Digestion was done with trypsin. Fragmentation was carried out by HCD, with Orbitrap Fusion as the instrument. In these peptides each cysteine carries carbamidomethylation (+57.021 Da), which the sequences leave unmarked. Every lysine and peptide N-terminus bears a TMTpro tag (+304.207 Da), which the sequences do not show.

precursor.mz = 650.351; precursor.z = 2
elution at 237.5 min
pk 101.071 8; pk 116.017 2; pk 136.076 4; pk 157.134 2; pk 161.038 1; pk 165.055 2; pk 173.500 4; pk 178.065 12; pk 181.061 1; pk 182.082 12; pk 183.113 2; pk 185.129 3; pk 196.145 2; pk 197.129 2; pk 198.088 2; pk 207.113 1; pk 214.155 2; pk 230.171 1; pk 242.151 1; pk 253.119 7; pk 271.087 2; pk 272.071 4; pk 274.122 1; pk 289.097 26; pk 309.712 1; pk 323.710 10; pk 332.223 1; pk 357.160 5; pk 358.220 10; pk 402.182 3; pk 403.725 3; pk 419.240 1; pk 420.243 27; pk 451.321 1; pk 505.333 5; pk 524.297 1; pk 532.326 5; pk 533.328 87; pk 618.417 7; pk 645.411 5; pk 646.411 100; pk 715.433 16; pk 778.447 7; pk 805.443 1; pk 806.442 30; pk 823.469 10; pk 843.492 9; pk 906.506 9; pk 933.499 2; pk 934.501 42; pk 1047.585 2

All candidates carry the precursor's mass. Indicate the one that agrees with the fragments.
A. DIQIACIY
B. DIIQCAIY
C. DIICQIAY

The peptide is DIICQIAY (C). Count of matched b and y ions: 3 for A, 5 for B and 8 for C.

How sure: 99%
Labelled peaks:
y1+ +Y	182.082
y2+ +A	253.119
b1+ +D	420.243
b2+ +I	533.328
b3+ +I	646.411
b4+ +C	806.442
b5+ +Q	934.501
b6+ +I	1047.585
a2+	505.333
a3+	618.417
a4+	778.447
a5+	906.506
internal IA-CO	157.134
internal IA	185.129
internal QI-CO	214.155
internal QI	242.151
internal IC	274.122
internal CQ	289.097
internal ICQ	402.182
imm. Q	101.071
imm. Y	136.076